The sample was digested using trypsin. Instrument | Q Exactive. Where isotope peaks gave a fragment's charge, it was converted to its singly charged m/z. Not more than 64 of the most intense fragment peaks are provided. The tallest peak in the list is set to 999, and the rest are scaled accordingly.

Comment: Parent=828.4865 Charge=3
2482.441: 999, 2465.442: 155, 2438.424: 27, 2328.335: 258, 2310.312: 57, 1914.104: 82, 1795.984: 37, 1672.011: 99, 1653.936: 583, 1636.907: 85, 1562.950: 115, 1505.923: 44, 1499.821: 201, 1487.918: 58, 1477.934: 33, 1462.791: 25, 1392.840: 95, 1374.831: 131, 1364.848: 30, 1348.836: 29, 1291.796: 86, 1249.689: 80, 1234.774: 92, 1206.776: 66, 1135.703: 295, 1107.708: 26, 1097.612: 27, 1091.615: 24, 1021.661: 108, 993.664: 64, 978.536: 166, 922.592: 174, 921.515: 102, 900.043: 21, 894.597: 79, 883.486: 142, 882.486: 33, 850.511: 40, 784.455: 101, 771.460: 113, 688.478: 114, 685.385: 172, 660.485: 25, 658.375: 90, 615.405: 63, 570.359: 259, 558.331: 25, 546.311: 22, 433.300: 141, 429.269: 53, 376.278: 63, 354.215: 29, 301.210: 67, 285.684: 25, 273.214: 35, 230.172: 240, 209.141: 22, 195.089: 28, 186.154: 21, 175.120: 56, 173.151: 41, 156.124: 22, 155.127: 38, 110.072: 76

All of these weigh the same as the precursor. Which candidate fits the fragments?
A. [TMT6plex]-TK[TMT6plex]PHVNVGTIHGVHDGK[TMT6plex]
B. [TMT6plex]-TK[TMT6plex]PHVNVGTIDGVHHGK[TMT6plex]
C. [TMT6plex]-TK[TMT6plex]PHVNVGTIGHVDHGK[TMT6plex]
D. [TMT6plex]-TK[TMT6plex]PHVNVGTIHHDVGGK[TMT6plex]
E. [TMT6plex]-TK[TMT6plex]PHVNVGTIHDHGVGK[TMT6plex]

Option C: [TMT6plex]-TK[TMT6plex]PHVNVGTIGHVDHGK[TMT6plex]. Ion matches (b and y): 20 for A, 20 for B, 25 for C, 16 for D and 16 for E.

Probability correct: 99%
Peak assignments:
Imm-H	110.072
internal-GH	195.089
tag ion	230.172
y3²⁺	285.684
y1	376.278
y2	433.300
y8²⁺	546.311
y3	570.359
a2	660.485
y4	685.385
b2	688.478
y5	784.455
b12²⁺	850.511
a4	894.597
b13²⁺	900.043
y6	921.515
b4	922.592
y7	978.536
a5	993.664
b5	1021.661
y8	1091.615
a6	1107.708
b6	1135.703
a7	1206.776
b7	1234.774
y10	1249.689
b8	1291.796
a9	1364.848
b9-H2O	1374.831
b9	1392.840
y12	1462.791
a10	1477.934
b10-H2O	1487.918
b10	1505.923
b11	1562.950
y15	1795.984
b14	1914.104